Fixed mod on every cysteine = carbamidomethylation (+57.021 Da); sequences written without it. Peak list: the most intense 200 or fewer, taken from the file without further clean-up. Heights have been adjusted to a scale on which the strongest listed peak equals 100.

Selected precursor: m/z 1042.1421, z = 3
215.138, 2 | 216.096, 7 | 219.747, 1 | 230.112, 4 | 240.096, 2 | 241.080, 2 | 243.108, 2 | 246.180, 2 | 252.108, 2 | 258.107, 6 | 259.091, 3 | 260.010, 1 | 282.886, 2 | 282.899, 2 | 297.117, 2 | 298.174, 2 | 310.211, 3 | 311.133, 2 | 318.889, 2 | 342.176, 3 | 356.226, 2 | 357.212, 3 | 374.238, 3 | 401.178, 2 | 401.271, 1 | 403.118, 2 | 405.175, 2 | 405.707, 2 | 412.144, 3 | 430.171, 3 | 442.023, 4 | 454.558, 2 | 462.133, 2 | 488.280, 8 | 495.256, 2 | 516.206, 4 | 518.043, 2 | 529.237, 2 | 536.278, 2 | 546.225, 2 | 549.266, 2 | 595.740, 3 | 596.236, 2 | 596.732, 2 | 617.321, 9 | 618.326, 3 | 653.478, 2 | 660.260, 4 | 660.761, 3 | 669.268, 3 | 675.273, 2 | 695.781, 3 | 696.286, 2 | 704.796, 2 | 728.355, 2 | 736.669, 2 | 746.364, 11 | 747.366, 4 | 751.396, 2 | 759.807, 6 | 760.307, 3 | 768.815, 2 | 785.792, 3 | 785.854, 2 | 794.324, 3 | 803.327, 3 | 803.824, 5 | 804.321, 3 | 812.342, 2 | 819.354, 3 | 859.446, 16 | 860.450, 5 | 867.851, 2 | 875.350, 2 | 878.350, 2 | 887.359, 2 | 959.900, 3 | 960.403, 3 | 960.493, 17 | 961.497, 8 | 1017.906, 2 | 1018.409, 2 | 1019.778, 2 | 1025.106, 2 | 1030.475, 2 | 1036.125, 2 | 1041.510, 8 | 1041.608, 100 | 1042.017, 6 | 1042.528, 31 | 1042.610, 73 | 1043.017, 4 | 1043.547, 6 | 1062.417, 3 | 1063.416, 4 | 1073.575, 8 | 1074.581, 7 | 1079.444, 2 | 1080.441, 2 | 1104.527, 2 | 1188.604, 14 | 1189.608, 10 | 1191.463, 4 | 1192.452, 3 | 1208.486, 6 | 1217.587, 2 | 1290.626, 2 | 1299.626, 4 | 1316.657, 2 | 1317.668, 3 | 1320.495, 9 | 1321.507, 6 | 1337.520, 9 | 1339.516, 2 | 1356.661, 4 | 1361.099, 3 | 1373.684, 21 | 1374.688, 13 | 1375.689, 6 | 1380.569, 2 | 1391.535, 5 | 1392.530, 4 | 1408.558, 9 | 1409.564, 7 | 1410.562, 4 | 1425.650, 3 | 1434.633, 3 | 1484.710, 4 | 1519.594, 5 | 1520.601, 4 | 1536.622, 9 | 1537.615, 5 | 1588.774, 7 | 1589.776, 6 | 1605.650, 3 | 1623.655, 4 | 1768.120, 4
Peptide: QEFEERMEEEAQSQGQDLTLEENQVK (firm)
Modified residues: none
Calculated monoisotopic mass: 3123.3939 Da
Bonds covered: 20 of 25
From protein: Structural maintenance of chromosomes protein (SMC1A, A0A671XB76)
Species: Sparus aurata
Observed mass: 3123.404 Da
Residues whose order the peaks leave open: Q1-E2, E4-R6, M7-E8, V25-K26
Ions assigned:
215.138,int. LT
216.096,int. QS
230.112,a2
240.096,b2-H2O
241.080,b2-NH3
243.108,int. NQ
246.180,y2
258.107,b2
259.091,int. EE
342.176,int. NQV
356.226,y3-H2O
357.212,y3-NH3
374.238,y3
401.178,b6-H2O^2
405.175,b3
488.280,y4
516.206,b4-H2O
595.740,b9-H2O^2
617.321,y5
618.326,y5 iso1
660.260,b10-H2O^2
660.761,b10-H2O^2 iso1
669.268,b10^2
695.781,b11-H2O^2
696.286,b11-H2O^2 iso1
728.355,y6-H2O
746.364,y6
747.366,y6 iso1
759.807,b12-H2O^2
760.307,b12-H2O^2 iso1
768.815,b12^2
803.327,b13-H2O^2
803.824,b13-NH3^2
804.321,b13-NH3^2 iso1
819.354,b6
859.446,y7
860.450,y7 iso1
867.851,b14-NH3^2
959.900,b16-H2O^2
960.403,b16-H2O^2 iso1
960.493,y8
961.497,y8 iso1
1017.906,b17-NH3^2
1018.409,b17-NH3^2 iso1
1036.125,prec-H2O^3
1062.417,b8-NH3
1063.416,b8-NH3 iso1
1073.575,y9
1074.581,y9 iso1
1079.444,b8
1080.441,b8 iso1
1188.604,y10
1189.608,y10 iso1
1191.463,b9-NH3
1208.486,b9
1299.626,y11-NH3
1316.657,y11
1317.668,y11 iso1
1320.495,b10-NH3
1321.507,b10-NH3 iso1
1337.520,b10
1356.661,y12-NH3
1373.684,y12
1374.688,y12 iso1
1375.689,y12 iso2
1380.569,a11
1391.535,b11-NH3
1392.530,b11-NH3 iso1
1408.558,b11
1409.564,b11 iso1
1410.562,b11 iso2
1425.650,y24-NH3^2
1484.710,y13-NH3
1519.594,b12-NH3
1520.601,b12-NH3 iso1
1536.622,b12
1537.615,b12 iso1
1588.774,y14
1589.776,y14 iso1
1605.650,b13-H2O
1623.655,b13

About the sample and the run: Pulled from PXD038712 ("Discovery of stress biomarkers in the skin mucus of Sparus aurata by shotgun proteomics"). Sample organism: Sparus aurata. Sample details: material: skin mucus; treatment: hypoxia. Protein cleavage by trypsin. Mass spectrometer: Q Exactive.